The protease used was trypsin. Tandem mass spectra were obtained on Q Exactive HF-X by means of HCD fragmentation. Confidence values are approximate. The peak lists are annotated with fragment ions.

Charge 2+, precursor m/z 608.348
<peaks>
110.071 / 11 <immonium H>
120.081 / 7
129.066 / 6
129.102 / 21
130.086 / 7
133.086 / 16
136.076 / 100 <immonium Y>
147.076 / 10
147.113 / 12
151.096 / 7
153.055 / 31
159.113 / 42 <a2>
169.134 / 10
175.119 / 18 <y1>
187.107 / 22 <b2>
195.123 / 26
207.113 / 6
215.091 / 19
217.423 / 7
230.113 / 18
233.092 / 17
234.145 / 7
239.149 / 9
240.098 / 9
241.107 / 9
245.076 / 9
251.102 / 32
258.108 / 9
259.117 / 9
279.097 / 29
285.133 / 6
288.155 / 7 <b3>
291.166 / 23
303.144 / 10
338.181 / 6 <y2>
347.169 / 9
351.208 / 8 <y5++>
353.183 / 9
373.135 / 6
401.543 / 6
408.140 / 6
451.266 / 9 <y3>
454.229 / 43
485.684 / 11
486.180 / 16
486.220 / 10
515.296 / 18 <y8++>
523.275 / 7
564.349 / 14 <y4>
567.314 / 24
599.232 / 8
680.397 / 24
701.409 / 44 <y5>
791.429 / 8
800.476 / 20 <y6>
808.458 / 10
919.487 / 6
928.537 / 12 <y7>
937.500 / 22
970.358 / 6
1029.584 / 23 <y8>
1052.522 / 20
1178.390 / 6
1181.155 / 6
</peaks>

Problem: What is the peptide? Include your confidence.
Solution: SVTQVHLLYR
Posterior probability: 0.99

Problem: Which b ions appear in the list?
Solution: b2 and b3.